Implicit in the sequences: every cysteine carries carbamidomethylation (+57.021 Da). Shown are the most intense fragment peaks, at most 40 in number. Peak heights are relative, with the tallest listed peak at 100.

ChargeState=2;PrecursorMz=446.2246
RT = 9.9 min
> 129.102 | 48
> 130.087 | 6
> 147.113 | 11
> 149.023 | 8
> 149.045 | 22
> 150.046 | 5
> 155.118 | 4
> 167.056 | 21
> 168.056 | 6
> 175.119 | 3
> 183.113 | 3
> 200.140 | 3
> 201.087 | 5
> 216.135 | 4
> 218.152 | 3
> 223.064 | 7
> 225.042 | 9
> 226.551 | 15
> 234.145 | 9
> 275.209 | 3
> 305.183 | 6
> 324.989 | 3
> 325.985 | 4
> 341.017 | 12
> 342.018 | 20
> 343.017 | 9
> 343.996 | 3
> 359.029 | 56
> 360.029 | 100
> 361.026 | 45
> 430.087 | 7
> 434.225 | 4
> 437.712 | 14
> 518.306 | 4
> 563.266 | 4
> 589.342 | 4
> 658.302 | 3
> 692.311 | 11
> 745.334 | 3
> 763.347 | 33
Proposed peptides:
  KAEEEASK (99%)
Modifications: none
Mass error: +0.1 ppm
Cleavages seen: 7 of 7
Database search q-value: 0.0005
From protein: 60S ribosomal protein L13 (FOMPIDRAFT_1028210, S8EI22)
Observed mass: 890.435 Da
Order not shown by the fragments: none
Peak labels:
147.113  y1
234.145  y2
305.183  y3
434.225  y4
563.266  y5
692.311  y6
763.347  y7
200.140  b2
658.302  b6
745.334  b7
129.102  y1-H2O
130.087  y1-NH3
216.135  y2-H2O
183.113  b2-NH3
437.712  prec-NH3^2+

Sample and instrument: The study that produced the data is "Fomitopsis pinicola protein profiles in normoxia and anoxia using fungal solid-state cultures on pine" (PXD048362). The sample analysed here came from Fomitopsis pinicola. Protease: trypsin. The measurements were made on Orbitrap Exploris 480.